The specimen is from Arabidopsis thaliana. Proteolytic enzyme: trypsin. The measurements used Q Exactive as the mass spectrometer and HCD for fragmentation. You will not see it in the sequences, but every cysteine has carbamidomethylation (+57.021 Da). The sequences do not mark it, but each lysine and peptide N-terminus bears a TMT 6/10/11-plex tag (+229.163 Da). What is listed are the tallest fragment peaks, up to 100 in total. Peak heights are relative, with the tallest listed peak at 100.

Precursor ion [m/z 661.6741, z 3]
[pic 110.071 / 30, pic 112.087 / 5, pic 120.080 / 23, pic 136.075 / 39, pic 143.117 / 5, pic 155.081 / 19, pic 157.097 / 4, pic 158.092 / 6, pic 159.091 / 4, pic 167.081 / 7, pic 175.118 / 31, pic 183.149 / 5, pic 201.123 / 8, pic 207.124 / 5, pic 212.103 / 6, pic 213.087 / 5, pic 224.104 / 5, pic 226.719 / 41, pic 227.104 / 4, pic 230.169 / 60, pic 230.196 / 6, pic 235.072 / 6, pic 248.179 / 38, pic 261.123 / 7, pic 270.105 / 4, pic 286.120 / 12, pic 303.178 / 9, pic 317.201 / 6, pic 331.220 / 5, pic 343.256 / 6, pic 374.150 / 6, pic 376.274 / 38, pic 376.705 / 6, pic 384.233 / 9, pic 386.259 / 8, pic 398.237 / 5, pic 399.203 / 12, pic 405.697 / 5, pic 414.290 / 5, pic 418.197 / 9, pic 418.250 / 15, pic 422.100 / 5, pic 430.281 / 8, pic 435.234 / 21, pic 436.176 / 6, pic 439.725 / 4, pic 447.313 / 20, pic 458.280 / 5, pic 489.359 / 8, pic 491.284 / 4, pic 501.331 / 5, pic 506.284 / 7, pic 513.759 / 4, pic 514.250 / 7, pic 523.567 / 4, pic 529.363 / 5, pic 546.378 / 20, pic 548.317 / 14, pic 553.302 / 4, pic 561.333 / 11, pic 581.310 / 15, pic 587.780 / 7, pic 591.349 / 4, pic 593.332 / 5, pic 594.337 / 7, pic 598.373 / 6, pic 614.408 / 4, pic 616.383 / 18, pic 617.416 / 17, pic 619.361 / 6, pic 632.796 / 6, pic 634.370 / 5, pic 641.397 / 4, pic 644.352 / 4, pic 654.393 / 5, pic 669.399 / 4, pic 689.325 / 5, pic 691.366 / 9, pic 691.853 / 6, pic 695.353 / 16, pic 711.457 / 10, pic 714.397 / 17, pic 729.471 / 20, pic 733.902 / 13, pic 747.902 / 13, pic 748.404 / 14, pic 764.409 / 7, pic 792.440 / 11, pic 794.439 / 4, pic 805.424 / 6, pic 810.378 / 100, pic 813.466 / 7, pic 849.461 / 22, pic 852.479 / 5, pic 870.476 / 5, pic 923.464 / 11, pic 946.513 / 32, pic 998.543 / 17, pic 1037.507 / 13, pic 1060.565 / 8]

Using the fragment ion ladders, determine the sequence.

Taking the precursor at m/z 661.6741 with its charge of 3+, we get a neutral mass of 1982.000 Da.

y-ion series, C-terminus onward, starting at 19.018 (water plus a proton):
y1 175.118: +156.100 = R
y3 435.234: +260.116 = tentatively L/I + M(+15.99), or P + Y, order unknown
y4 548.317: +113.083 = L/I
y6 792.440: +244.123 = tentatively F + P, or L/I + M, order unknown
y7 849.461: +57.021 = G
y8 946.513: +97.052 = P
y9 1060.565: +114.052 = N
How far from the last y ion to MH+? 922.44 = an unresolved gap

In the b series, reading runs from the N-terminus and begins at a proton (1.007):
b1 317.201: +316.194 = S with the terminal +229.16
b2 418.250: +101.049 = T
b3 581.310: +163.060 = Y
b4 695.353: +114.043 = N
b5 810.378: +115.025 = D
b6 923.464: +113.086 = L/I
b7 1037.507: +114.043 = N

Combined: STYNDLNPG<gap 244.123>L<gap 260.116>R. These steps give only the mass of each gap. I and L are not distinguished.

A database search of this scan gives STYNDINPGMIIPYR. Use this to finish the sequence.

The gap of 244.123 is MI, calculated 244.125.
The gap of 260.116 is PY, calculated 260.116.
Total: 1982.013 Da calculated, 1982.000 Da from the precursor.

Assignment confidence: 99%
What each peak is:
- Imm-R-NH3, 112.087
- Imm-Y, 136.075
- y_1-NH3, 158.092
- y_1, 175.118
- whole tag, 230.169
- internal-PGM, 286.120
- b_1, 317.201
- internal-PGMI, 399.203
- b_2, 418.250
- y_3, 435.234
- y_4, 548.317
- b_3, 581.310
- b_4, 695.353
- y_6, 792.440
- b_5, 810.378
- y_7, 849.461
- b_6, 923.464
- y_8, 946.513
- b_7, 1037.507
- y_9, 1060.565